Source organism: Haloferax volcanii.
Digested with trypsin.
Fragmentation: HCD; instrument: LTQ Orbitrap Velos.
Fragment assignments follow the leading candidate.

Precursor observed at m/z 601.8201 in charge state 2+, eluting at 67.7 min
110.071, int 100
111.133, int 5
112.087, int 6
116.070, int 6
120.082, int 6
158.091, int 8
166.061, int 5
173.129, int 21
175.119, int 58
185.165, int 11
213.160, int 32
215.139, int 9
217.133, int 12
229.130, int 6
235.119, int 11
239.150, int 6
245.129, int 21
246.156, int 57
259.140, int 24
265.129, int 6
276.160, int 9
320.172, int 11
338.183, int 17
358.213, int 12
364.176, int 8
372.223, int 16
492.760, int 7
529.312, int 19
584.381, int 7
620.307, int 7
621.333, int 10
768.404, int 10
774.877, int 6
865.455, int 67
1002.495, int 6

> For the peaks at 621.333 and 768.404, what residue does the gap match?
gap=147.071; residue=phenylalanine (F); residue mass=147.068

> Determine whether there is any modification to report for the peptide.
No, there is none to report.

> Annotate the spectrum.
110.07,immonium H
112.09,immonium R-NH3
120.08,immonium F
158.09,y1-NH3
173.13,a2
175.12,y1
217.13,int PF-CO
229.13,y2-NH3
235.12,int HP
245.13,int PF
246.16,y2
320.17,b3-H2O
338.18,b3
358.21,int PFL
492.76,y8-H2O^2
620.31,int PFLFD
621.33,y5
768.40,y6
865.46,y7

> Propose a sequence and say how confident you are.
* TVHPFLFDAR, 0.99

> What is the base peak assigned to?
The signal at m/z 110.071 is annotated immonium H: the immonium ion of histidine.

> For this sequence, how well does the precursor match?
Error in ppm: +1.0 (calculated m/z 601.8195).